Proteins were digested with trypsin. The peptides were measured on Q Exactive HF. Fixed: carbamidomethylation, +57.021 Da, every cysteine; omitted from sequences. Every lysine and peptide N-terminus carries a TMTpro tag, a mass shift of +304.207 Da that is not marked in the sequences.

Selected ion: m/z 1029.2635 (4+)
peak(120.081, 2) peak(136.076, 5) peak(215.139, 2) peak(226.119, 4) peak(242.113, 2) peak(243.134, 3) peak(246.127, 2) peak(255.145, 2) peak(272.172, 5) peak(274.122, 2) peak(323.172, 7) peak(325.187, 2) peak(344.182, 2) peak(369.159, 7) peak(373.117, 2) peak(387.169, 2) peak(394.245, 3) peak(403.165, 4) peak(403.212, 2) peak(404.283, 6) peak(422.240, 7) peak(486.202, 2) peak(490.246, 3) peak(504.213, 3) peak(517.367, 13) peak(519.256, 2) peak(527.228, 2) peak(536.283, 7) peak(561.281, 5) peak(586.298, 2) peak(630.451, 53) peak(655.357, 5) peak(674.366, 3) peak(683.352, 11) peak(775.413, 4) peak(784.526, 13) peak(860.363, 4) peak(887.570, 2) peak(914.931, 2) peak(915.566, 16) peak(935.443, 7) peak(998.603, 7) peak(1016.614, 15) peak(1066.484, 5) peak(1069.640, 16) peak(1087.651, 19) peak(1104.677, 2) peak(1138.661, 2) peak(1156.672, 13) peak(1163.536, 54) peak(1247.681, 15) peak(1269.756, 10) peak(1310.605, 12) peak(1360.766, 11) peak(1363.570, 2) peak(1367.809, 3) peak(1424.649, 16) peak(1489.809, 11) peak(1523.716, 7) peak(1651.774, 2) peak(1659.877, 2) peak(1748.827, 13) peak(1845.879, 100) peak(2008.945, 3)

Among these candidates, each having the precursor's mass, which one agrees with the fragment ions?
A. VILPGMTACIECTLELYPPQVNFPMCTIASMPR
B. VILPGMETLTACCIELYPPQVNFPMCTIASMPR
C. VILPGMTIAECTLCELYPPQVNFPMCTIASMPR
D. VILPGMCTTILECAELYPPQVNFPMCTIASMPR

Answer: A
b and y ion matches: 26 for A, 21 for B, 23 for C and 21 for D.

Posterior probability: 99%
Assignments:
272.17: y2+
403.21: y3+
490.25: y4+
561.28: y5+
674.37: y6+
775.41: y7+
935.44: y8+
1066.48: y9+
1163.54: y10+
1310.61: y11+
1424.65: y12+
1523.72: y13+
1651.77: y14+
1748.83: y15+
1845.88: y16+
2008.95: y17+
404.28: b1+
517.37: b2+
630.45: b3+
784.53: b5+
915.57: b6+
1016.61: b7+
1087.65: b8+
1247.68: b9+
1360.77: b10+
1489.81: b11+
255.15: y2-NH3+
914.93: y16-NH3++
998.60: b7-H2O+
1069.64: b8-H2O+
887.57: a6+
215.14: internal TL
226.12: internal PQ
243.13: internal IE
246.13: internal CI-CO
274.12: internal CI
323.17: internal PPQ
325.19: internal PQV
344.18: internal TLE
387.17: internal PGMT
403.17: internal CIE
422.24: internal PPQV
504.21: internal IECT
536.28: internal PPQVN
586.30: internal PQVNF
683.35: internal PPQVNF
120.08: F immonium
136.08: Y immonium